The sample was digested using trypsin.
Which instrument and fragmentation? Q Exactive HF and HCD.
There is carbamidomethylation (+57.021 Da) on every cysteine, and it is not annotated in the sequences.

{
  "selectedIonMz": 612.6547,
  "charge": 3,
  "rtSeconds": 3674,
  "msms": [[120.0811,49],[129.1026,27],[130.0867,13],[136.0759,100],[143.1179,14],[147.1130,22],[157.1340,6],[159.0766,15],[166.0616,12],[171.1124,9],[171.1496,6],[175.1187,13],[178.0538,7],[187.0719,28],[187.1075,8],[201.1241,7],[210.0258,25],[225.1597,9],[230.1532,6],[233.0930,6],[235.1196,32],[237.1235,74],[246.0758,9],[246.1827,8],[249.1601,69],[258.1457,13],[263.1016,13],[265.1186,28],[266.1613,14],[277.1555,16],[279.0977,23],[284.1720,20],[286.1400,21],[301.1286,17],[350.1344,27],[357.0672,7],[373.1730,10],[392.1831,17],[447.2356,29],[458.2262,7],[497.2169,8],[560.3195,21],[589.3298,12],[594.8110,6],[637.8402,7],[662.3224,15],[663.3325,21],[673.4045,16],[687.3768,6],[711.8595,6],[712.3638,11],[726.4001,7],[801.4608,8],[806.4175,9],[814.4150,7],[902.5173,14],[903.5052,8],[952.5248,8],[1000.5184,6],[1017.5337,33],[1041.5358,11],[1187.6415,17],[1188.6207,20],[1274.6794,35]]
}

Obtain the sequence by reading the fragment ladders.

The precursor at m/z 612.6547, charge 3+, has a neutral mass of 1834.942 Da.

We read the y series from the C-terminus, starting from water plus a proton (19.018):
y1 147.1130: +128.0952 = K
y2 284.1720: +137.0590 = H
y3 447.2356: +163.0636 = Y
y4 560.3195: +113.0839 = L/I
y5 673.4045: +113.0850 = L/I
y6 801.4608: +128.0563 = Q
y7 902.5173: +101.0565 = T
y8 1017.5337: +115.0164 = D
y10 1187.6415: +170.1078 = a gap that may be A + V, or G + L/I (this step gives no order)
y11 1274.6794: +87.0379 = S
From the final y ion to the whole peptide (MH+): 561.27 = a gap, not read here

Beginning at a proton (1.007), read the b ions from the N-terminus:
b2 277.1555: +276.1482 = a gap that may be L/I + Y (this step gives no order)
b3 392.1831: +115.0276 = D

The complement of y 1274.6794 lies 170.09 from b 392.1831: a gap that may be A + V, or G + L/I (this step gives no order)

Result: [276.1482 Da]D[170.09 Da]S[170.1078 Da]DTQLLYHK, incomplete where a mass is shown. L is written for L/I.

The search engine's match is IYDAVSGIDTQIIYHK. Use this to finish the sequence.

IY weighs 276.147, for the gap of 276.1482.
AV weighs 170.106, for the gap of 170.09.
GI weighs 170.106, for the gap of 170.1078.
Total: 1834.947 Da calculated, 1834.942 Da from the precursor.

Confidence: 99%
Fragment matches: [(136.0759, "imm(Y)"), (249.1601, "a2"), (1274.6794, "y11"), (1017.5337, "y8"), (447.2356, "y3"), (129.1026, "y1-H2O"), (350.1344, "int YDA"), (147.1130, "y1"), (286.1400, "int DAV"), (560.3195, "y4"), (284.1720, "y2"), (1187.6415, "y10"), (392.1831, "b3"), (673.4045, "y5"), (277.1555, "b2"), (266.1613, "y2-H2O"), (902.5173, "y7"), (130.0867, "y1-NH3"), (258.1457, "int AVS"), (373.1730, "int DAVS"), (801.4608, "y6"), (637.8402, "y11 2+"), (458.2262, "int IDTQ"), (687.3768, "y12 2+"), (1000.5184, "y8-NH3")]